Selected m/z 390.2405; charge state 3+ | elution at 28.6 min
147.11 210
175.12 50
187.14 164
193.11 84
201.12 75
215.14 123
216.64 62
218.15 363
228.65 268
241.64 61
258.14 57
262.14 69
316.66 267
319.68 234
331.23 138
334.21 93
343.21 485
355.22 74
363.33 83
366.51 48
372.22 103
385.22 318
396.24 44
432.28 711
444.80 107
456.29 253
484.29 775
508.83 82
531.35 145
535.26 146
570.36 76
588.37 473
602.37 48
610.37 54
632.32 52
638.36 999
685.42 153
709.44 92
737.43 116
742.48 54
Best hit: LRDVPGVTIAK - secure
Formula: C52H93N15O15
Theoretical neutral mass: 1167.6976 Da
Share of listed intensity explained: 80%
Bond coverage: 8 of 10
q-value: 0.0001
Protein match: protein disulfide-isomerase (TGME49_224060, A0A125YVC1)
Fragment annotation:
147.11 210 y1
175.12 50 ?
187.14 164 internal-TI-CO
193.11 84 b3++
201.12 75 y2-NH3
215.14 123 internal-TI
216.64 62 y4++
218.15 363 y2
228.65 268 ?
241.64 61 ?
258.14 57 internal-GVT
262.14 69 ?
316.66 267 ?
319.68 234 b6++
331.23 138 y3
334.21 93 y7-H2O++
343.21 485 y7++
355.22 74 ?
363.33 83 ?
366.51 48 ?
372.22 103 ?
385.22 318 b3
396.24 44 ?
432.28 711 y4
444.80 107 ?
456.29 253 a4
484.29 775 b4
508.83 82 ?
531.35 145 y5
535.26 146 ?
570.36 76 y6-H2O
588.37 473 y6
602.37 48 ?
610.37 54 a6
632.32 52 ?
638.36 999 b6
685.42 153 y7
709.44 92 a7
737.43 116 b7
742.48 54 ?

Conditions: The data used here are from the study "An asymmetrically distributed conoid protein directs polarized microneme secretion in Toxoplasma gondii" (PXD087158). This sample is of Toxoplasma gondii ME49 origin. The sample: extract: streptavidin enrichment of biotinylated proteins, in-gel tryptic digest. Digestion of the proteins employed trypsin.